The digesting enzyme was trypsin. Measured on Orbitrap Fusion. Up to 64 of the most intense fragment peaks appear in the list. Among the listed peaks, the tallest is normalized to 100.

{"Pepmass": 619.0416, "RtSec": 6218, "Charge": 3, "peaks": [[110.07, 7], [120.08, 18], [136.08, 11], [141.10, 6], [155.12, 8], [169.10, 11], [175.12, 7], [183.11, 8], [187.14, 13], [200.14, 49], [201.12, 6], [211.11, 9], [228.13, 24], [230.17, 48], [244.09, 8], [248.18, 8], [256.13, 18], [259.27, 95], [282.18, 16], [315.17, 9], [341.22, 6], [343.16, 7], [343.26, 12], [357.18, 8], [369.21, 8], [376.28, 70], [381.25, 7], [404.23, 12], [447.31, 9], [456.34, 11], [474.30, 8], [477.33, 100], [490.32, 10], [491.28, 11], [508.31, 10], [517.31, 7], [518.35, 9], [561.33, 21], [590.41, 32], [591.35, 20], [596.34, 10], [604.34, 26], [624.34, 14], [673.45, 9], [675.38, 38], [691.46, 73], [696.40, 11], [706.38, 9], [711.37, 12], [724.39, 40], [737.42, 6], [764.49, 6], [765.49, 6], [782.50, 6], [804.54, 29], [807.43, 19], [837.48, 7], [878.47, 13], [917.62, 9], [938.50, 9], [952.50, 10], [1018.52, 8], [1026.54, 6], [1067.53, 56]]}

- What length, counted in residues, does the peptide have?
  Length: 15 residues.

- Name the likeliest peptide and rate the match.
  NISPAIVNELITLTK[+229.1629] [0.99]

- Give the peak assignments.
  376.28: y_1 | 477.33: y_2 | 590.41: y_3 | 691.46: y_4 | 804.54: y_5 | 917.62: y_6 | 228.13: b_2 | 315.17: b_3 | 596.34: b_6 | 938.50: b_9 | 673.45: y_4-H2O | 211.11: b_2-NH3 | 200.14: a_2 | 256.13: int. SPA | 282.18: int. PAI | 343.16: int. VNE | 357.18: int. NEL | 369.21: int. ISPA | 381.25: int. PAIV | 624.34: int. PAIVNE | 230.17: intact tag

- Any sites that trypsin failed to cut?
  No, none.

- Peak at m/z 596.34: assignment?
  m/z 596.34 is labelled b_6, which refers to the first 6 residues (NISPAI), charge 1+.